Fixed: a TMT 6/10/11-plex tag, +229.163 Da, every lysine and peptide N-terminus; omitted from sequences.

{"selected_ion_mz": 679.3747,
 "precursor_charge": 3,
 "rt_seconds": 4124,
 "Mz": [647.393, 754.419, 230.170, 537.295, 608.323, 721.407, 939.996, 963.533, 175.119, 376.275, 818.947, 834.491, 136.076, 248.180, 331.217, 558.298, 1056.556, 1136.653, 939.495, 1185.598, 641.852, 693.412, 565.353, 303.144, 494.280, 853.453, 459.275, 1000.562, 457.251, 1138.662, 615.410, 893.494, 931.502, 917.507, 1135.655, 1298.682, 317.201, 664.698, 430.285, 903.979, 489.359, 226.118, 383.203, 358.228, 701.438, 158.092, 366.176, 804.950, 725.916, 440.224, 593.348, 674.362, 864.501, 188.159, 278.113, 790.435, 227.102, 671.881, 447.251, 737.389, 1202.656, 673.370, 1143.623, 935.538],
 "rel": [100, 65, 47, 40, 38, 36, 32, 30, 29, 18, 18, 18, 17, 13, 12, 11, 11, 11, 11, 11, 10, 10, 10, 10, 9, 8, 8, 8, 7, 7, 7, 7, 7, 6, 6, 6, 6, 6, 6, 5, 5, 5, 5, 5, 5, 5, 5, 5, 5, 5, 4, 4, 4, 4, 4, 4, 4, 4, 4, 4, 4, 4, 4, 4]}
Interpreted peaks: y1 175.12, y4 457.25, y5 558.30, y7 754.42, y9²⁺ 537.30, y14²⁺ 853.45, b1 331.22, b2 494.28, b3 608.32, b4 721.41, b5 834.49, b6 963.53, b8²⁺ 641.85, b11²⁺ 790.44, b12²⁺ 818.95, b14²⁺ 931.50, y1-NH3 158.09, y3-NH3 383.20, y4-NH3 440.22, y7-NH3 737.39, y8-NH3 893.49, y8-NH3²⁺ 447.25, y9-NH3 1056.56, y10-NH3 1185.60, y11-NH3 1298.68, a4 693.41, a6 935.54, precursor-H2O³⁺ 673.37, PQ internal 226.12, YN internal 278.11, immonium Y 136.08, cleaved tag 230.17
Best candidate: TYNLLEYRPVTGPQR
P(correct): 99%
Other contenders: none close
Elemental formula: C89[13C]4H147N24[15N]O26
Precursor error: -1.5 ppm
Residues whose order the peaks leave open: Y7-R8, P9-V10, P13-Q14

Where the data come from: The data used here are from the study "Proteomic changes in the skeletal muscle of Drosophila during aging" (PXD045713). The sample comes from Drosophila melanogaster. Protease: trypsin. Instrument: Orbitrap Fusion; fragmentation: HCD.